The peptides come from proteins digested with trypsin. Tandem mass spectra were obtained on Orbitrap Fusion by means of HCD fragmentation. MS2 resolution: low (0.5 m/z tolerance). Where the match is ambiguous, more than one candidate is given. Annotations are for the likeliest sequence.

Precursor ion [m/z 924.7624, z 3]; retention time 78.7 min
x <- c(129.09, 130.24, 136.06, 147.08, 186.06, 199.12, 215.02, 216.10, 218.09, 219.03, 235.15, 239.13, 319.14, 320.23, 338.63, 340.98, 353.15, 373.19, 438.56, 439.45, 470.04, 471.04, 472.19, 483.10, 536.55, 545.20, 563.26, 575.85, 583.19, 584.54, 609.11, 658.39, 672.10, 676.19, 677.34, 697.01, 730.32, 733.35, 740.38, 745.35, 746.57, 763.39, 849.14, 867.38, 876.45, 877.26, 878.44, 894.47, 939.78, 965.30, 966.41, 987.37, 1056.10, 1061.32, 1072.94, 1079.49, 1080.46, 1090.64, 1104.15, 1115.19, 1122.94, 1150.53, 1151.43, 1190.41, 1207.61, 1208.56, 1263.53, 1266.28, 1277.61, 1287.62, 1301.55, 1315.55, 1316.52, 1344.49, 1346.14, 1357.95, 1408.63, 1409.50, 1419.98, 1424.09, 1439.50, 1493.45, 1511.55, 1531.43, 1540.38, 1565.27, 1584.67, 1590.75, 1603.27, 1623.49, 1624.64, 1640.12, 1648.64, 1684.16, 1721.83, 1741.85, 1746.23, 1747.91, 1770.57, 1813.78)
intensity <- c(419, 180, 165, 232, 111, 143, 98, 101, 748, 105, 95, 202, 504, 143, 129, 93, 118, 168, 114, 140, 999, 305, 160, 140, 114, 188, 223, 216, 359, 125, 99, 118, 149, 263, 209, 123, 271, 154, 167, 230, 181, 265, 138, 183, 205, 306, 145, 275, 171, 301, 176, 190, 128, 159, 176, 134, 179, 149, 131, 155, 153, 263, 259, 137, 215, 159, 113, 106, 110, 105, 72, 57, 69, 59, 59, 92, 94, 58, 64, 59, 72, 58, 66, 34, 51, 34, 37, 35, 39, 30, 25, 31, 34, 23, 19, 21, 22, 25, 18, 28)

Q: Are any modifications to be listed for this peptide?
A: Yes, the following: trioxidation on C24.

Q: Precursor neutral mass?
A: 2771.265 Da, i.e. (m/z − 1.00728) × 3.

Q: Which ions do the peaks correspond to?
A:
mz,ion
147.08,y1
218.09,y2
319.14,y3
470.04,y4
583.19,y5
730.32,y6
877.26,y7
439.45,y7^2
1263.53,y11
239.13,b2
563.26,b6
676.19,b7
338.63,b7^2
763.39,b8
894.47,b9
965.30,b10
1079.49,b11
1150.53,b12
1207.61,b13
1408.63,b15
1623.49,b17
129.09,y1-H2O
987.37,y8-H2O
545.20,b6-H2O
658.39,b7-H2O
745.35,b8-H2O
876.45,b9-H2O
471.04,y4 isotope
878.44,y7 isotope
966.41,b10 isotope
1208.56,b13 isotope
1409.50,b15 isotope
1624.64,b17 isotope

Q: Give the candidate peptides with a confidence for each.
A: HTGPGILSMANAGSNTNGSQFFIC(+47.98)TAK - 90%

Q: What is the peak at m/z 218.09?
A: The m/z 218.09 peak is y2, meaning the last 2 residues (AK), charge 1+.

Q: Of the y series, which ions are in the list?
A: y1, y2, y3, y4, y5, y6, y7 and y11.